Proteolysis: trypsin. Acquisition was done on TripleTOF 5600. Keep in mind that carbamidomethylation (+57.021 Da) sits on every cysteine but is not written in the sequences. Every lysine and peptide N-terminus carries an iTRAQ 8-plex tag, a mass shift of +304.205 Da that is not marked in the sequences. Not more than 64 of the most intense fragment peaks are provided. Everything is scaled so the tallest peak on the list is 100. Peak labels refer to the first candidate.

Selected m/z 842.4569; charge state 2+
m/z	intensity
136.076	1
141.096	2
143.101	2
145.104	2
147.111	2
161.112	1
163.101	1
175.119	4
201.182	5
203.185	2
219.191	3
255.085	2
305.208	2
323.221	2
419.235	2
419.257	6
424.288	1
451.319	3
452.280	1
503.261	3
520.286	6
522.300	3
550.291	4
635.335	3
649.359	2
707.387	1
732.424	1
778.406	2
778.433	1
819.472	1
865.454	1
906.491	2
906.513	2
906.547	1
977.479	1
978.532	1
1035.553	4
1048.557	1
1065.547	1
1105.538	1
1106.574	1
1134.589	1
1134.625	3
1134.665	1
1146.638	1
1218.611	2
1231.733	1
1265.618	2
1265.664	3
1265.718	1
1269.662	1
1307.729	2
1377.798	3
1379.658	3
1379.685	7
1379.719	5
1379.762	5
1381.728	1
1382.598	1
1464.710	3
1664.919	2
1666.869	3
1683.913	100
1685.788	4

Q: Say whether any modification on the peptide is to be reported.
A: Nope.

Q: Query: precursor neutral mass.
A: By the relation M = (m/z − 1.00728) × 2, M is 1682.899 Da.

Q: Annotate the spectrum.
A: 1683.913 prec, 419.257 b1, 520.286 y4, 1035.553 y9, 175.119 y1, 550.291 b2, 503.261 y4-17, 522.300 a2, 1265.664 y11, 1134.625 y10, 649.359 b3, 778.406 b4, 906.513 y8, 865.454 b5, 978.532 b6, 1065.547 b7, 819.472 y7

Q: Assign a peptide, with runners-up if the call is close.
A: NMVESLSVPTFR
Conf.: almost certain, 99%

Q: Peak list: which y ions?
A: y1, y4, y7, y8, y9, y10 and y11.